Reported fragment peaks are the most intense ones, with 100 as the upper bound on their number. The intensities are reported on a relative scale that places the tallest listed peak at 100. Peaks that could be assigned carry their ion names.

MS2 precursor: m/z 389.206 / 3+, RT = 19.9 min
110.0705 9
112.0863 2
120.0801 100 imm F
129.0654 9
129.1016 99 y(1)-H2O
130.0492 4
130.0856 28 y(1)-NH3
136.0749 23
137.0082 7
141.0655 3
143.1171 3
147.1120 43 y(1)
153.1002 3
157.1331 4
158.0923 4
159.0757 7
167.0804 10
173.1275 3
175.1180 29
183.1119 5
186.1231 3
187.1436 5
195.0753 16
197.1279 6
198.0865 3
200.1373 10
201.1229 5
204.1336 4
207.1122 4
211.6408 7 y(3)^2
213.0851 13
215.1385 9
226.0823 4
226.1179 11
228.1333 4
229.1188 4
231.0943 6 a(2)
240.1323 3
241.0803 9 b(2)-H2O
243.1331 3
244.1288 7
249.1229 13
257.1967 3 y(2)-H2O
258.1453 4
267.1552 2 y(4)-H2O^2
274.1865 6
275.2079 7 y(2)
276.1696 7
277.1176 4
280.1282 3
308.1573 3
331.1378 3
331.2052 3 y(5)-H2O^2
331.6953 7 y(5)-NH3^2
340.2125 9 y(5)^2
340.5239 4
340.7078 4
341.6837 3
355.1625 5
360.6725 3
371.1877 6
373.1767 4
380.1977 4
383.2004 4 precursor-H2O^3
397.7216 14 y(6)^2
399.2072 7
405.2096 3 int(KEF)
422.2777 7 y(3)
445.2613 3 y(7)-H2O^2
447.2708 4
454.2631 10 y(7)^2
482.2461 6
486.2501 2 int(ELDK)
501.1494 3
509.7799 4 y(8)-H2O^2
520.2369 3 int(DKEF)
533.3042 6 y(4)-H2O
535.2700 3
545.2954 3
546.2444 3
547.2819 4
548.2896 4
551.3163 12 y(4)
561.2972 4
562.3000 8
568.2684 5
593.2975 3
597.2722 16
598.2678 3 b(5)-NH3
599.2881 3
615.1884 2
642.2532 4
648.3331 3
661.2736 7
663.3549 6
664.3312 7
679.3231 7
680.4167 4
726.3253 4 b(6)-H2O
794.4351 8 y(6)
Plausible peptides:
#1 EELDKEFKK 99%
Modifications: none
Chemical formula: C52H84N12O18
Theoretical neutral mass: 1164.6027 Da
Source protein: Protein LSM14 homolog B (LSM14B, Q9BX40)
Neutral mass: 1164.596 Da
Order not fixed by the main ion series: none

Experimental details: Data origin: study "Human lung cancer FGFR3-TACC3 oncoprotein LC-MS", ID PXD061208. Organism: Homo sapiens. The study looks for interaction partners that may mediate oncogenesis driven by the FGFR3-TACC3 fusion in lung cancer. FLAG immunoprecipitates from A549 cells expressing FGFR3 or one of two FGFR3-TACC3 fusion variants (FTS, FTL) were analysed by label-free quantitative proteomics. The sample: strain: A549; material: cell lysate immunoprecipitate; genotype: FGFR3 overexpression; extract: anti-FLAG immunoprecipitation. Protein digestion was performed with trypsin. Tandem mass spectra were obtained on Orbitrap Exploris 480 by means of HCD fragmentation.